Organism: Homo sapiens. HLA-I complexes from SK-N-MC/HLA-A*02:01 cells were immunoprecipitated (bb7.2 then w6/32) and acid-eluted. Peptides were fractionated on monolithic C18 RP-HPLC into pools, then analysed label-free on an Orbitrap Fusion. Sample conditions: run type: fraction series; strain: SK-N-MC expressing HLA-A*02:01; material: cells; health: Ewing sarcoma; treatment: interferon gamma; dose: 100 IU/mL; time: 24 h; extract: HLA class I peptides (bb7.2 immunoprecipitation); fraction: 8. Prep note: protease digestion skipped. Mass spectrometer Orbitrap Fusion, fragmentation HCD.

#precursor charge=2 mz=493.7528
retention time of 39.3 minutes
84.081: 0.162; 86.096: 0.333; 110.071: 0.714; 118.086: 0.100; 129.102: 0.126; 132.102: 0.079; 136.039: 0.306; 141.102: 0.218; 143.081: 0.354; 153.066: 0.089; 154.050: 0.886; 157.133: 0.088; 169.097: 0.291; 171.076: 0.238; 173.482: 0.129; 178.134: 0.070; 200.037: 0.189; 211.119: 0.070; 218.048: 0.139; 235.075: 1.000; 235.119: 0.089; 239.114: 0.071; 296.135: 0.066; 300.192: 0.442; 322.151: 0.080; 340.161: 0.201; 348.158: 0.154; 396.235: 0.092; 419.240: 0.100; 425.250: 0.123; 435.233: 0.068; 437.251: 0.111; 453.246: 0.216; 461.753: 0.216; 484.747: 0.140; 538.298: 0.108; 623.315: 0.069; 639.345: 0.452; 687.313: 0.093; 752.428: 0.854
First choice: SM[+15.9949]ITTHPAL - 0.99
Elemental formula: C42H71N11O14S; Precursor error: +0.8 ppm; Cleavages seen: 6 of 8; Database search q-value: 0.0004; Taxon: Homo sapiens; Measured neutral mass: 985.491 Da
Explained peaks:
84.081: 0.162 <?>; 86.096: 0.333 <immonium L/I>; 110.071: 0.714 <immonium H>; 118.086: 0.100 <?>; 129.102: 0.126 <?>; 132.102: 0.079 <y1>; 136.039: 0.306 <?>; 141.102: 0.218 <PA-CO internal>; 143.081: 0.354 <?>; 153.066: 0.089 <?>; 154.050: 0.886 <?>; 157.133: 0.088 <?>; 169.097: 0.291 <PA internal>; 171.076: 0.238 <b2-CH4SO>; 173.482: 0.129 <?>; 178.134: 0.070 <?>; 200.037: 0.189 <?>; 211.119: 0.070 <TH-CO internal>; 218.048: 0.139 <?>; 235.075: 1.000 <b2>; 235.119: 0.089 <HP internal>; 239.114: 0.071 <TH internal>; 296.135: 0.066 <?>; 300.192: 0.442 <y3>; 322.151: 0.080 <TTH-H2O internal>; 340.161: 0.201 <TTH internal>; 348.158: 0.154 <b3>; 396.235: 0.092 <?>; 419.240: 0.100 <y4-H2O>; 425.250: 0.123 <?>; 435.233: 0.068 <?>; 437.251: 0.111 <y4>; 453.246: 0.216 <ITTH internal>; 461.753: 0.216 <precursor-CH4SO^2>; 484.747: 0.140 <precursor-H2O^2>; 538.298: 0.108 <y5>; 623.315: 0.069 <b6-CH4SO>; 639.345: 0.452 <y6>; 687.313: 0.093 <b6>; 752.428: 0.854 <y7>